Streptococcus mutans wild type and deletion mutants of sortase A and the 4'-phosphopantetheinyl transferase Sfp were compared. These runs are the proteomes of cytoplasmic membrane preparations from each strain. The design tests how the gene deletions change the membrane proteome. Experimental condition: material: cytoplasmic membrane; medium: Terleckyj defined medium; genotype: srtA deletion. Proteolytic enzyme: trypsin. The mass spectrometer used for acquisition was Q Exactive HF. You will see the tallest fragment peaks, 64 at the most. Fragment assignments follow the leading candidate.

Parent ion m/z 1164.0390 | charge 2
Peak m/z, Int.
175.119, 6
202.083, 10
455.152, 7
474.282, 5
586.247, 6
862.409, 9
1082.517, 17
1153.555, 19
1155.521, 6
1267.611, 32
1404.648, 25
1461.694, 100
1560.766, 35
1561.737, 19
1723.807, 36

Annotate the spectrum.
175.119 y1 | 474.282 y3 | 1082.517 y8 | 1153.555 y9 | 1267.611 y10 | 1404.648 y11 | 1461.694 y12 | 1560.766 y13 | 1723.807 y14 | 862.409 y14 2+ | 202.083 b2 | 586.247 b6-H2O | 1155.521 precursor-NH3 2+

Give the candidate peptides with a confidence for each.
NSDSSIYVGHNASYQTEWLR
Match probability: 99%

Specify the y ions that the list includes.
y1, y3, y8, y9, y10, y11, y12, y13 and y14.

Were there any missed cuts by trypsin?
No site was missed.

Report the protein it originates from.
ABC transporter permease (IGS65_002675, A0AAX1K3R7), residues 167 to 186.

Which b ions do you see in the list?
b2.